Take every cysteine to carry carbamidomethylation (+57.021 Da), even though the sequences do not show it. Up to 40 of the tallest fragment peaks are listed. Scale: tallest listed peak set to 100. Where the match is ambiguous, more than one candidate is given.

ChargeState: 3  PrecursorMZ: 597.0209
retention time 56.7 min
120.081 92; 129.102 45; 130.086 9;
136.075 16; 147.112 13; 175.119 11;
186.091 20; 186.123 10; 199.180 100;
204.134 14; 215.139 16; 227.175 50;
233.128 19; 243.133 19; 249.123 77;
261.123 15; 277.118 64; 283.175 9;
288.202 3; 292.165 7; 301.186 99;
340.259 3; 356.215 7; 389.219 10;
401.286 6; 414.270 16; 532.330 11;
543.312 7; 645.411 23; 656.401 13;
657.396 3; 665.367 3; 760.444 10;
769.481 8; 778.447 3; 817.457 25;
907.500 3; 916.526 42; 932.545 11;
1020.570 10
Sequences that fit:
#1 ILLEPYKYLLQ[Deamidated]LPGK - 99%
Precursor mass error: -1.6 ppm
Protein's organism: Homo sapiens
Observed mass: 1788.041 Da
Residues whose order the peaks leave open: E4-K7
Matched peaks: a2 at 199.18, y3 at 301.19, b2 at 227.18, y1-H2O at 129.10, int(PY-CO) at 233.13, int(LE) at 243.13, immonium Y at 136.08, y4 at 414.27, int(LE-CO) at 215.14, int(PY) at 261.12, y2 at 204.13, y1 at 147.11, y6 at 656.40, y8 at 932.55, b8 at 1020.57, y2-H2O at 186.12, int(PYK) at 389.22, y3-H2O at 283.18, y1-NH3 at 130.09, y7 at 769.48, y5 at 543.31, int(LLE) at 356.22, int(YK) at 292.17, int(PYKYLL) at 778.45, b3 at 340.26, int(PYKYL) at 665.37
Probable second peptide in the scan: FEVGDIMLIR [z=2] - y1 at 175.12, b2 at 277.12, y2 at 288.20, y3 at 401.29, y4 at 532.33, y5 at 645.41, y7 at 817.46, y8 at 916.53

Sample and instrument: Source species: Homo sapiens. Proteins were proteolysed with trypsin. Fragmentation method: HCD.